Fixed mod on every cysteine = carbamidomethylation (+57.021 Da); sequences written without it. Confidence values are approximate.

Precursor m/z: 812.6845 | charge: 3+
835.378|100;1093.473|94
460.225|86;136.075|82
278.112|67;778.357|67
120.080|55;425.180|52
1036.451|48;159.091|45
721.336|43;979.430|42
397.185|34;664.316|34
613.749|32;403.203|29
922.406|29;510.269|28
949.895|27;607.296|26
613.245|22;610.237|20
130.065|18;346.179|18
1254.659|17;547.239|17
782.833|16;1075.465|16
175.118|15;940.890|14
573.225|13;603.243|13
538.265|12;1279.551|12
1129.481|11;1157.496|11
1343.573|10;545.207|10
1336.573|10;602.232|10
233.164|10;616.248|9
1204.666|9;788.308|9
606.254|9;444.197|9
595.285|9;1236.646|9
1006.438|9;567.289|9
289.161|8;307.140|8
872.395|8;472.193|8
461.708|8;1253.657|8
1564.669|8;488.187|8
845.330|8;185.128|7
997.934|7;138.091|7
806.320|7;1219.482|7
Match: GGYFIGGGYGGGGGWGGGSGGGGFGGGGGR [confident, 99%]
Chemical formula: C106H142N34O34
Precursor mass error: -4.6 ppm
Share of listed intensity explained: 80%
Backbone bonds with an ion: 21 of 29
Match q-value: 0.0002
Protein's organism: Nitrososphaera viennensis
Neutral mass: 2435.032 Da
Marked peaks: 120.080 imm(F), 136.075 imm(Y), 159.091 imm(W), 175.118 y1, 278.112 b3, 289.161 y3, 346.179 y4, 397.185 a4, 403.203 y5, 425.180 b4, 460.225 y6, 461.708 y12 2+, 510.269 a5, 538.265 b5, 547.239 y15 2+, 567.289 a6, 595.285 b6, 607.296 y7, 664.316 y8, 721.336 y9, 778.357 y10, 782.833 y21 2+, 835.378 y11, 872.395 b9, 922.406 y12, 940.890 y25-H2O 2+, 949.895 y25 2+, 979.430 y13, 1006.438 y26 2+, 1036.451 y14, 1075.465 y15-H2O, 1093.473 y15, 1157.496 b14, 1279.551 y16, 1336.573 y17, 1343.573 b15, 1564.669 y21

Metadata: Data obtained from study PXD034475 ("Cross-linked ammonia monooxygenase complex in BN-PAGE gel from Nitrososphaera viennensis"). The biological source of the sample is Nitrososphaera viennensis EN76. Conditions of this sample: strain: EN76; material: membrane protein complex (ammonia monooxygenase band); treatment: DSSO cross-linking; medium: freshwater medium with ammonium chloride and pyruvate, continuous culture; extract: DDM membrane extract, BN-PAGE band 7. Cleaved with trypsin. The measurements used Q Exactive HF as the mass spectrometer and HCD for fragmentation.